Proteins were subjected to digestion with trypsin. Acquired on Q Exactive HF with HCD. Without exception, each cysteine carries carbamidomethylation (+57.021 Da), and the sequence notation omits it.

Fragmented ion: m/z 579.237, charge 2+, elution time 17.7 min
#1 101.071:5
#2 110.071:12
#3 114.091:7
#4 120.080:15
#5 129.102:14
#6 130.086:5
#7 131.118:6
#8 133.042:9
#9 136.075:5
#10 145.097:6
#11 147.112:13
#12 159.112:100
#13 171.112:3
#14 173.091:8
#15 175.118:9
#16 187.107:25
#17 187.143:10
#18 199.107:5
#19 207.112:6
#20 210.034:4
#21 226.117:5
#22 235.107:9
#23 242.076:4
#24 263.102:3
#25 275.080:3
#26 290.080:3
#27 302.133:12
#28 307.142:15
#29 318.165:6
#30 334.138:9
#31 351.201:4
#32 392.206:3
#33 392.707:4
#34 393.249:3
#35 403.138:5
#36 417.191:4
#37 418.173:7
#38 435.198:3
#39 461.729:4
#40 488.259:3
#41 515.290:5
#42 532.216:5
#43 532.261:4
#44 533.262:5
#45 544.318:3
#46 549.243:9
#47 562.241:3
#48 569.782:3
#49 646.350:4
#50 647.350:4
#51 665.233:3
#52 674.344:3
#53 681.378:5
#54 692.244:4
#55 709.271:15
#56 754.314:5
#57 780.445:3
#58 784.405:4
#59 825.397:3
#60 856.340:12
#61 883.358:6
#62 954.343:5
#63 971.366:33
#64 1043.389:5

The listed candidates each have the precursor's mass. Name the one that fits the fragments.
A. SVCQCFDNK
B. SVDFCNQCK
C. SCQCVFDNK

SVDFCNQCK, labeled B. Matching b and y ions: 3 for A, 9 for B and 1 for C.

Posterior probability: 99%
Peak identities:
| m/z | ion |
|---|---|
| 101.071 | Q immonium |
| 120.080 | F immonium |
| 129.102 | y1-H2O |
| 130.086 | y1-NH3 |
| 133.042 | C(cam) immonium |
| 147.112 | y1 |
| 159.112 | a2 |
| 187.107 | b2 |
| 235.107 | internal-DF-CO |
| 263.102 | internal-DF |
| 275.080 | internal-CN |
| 302.133 | b3 |
| 307.142 | y2 |
| 403.138 | internal-CNQ |
| 417.191 | y3-H2O |
| 418.173 | y3-NH3 |
| 435.198 | y3 |
| 532.216 | y4-NH3 |
| 549.243 | y4 |
| 692.244 | y5-NH3 |
| 709.271 | y5 |
| 856.340 | y6 |
| 954.343 | y7-NH3 |
| 971.366 | y7 |